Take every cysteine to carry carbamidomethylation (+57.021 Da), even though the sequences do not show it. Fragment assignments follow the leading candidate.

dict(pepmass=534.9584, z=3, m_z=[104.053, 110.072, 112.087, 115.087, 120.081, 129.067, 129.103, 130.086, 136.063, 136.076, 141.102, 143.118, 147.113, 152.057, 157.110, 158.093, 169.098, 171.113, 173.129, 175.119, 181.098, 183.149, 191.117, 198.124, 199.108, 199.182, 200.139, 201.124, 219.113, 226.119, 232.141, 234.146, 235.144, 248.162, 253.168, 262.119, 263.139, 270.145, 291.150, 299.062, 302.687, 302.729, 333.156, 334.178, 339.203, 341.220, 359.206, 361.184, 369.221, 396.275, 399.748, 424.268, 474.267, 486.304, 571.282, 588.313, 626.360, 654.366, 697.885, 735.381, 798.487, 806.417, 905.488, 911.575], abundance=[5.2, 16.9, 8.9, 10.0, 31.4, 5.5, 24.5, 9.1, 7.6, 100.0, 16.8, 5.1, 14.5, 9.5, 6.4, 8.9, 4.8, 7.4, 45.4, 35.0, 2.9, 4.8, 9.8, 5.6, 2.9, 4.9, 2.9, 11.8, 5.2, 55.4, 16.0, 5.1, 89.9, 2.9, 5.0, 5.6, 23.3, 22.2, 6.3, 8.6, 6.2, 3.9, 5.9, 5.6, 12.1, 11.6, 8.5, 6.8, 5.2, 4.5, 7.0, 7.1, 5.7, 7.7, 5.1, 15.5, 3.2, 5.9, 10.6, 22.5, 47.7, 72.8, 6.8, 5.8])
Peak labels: 175.119 y1 +R | 359.206 y3 +PS | 798.487 y7 | 399.748 y7++ | 911.575 y8 +I | 201.124 b2 +SL | 157.110 y1-H2O | 158.093 y1-NH3 | 270.145 b3-H3PO4 | 173.129 a2 | 339.203 PQI internal | 112.087 immonium R-NH3
Possible peptides:
  SLS(ph)VPQIPTLKPSR (85%)
  S(ph)LSVPQIPTLKPSR (5%)
The peaks do not settle the modification site.
Error: -0.5 ppm; Intensity explained: 23%; Cleavages seen: 5 of 13; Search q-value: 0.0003; Protein match: BUD3 (bud3, Q7S8N5); Residues: 1348-1361; Protein's organism: Neurospora crassa; Neutral mass: 1601.853 Da; Order not shown by the fragments: S1-L2, S3-Q6, P8-K11, P12-S13

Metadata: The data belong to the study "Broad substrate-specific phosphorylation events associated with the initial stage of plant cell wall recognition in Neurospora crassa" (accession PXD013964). The analysed material came from Neurospora crassa. Recorded for this sample: strain: FGSC 2489; genotype: wild type; medium: Vogel's salts, pre-grown on 2% sucrose; treatment: D-xylose; dose: 2 mM; time: 2 minute; extract: IMAC phosphopeptide enrichment. Protein digestion was performed with trypsin. The spectra were recorded on Q Exactive.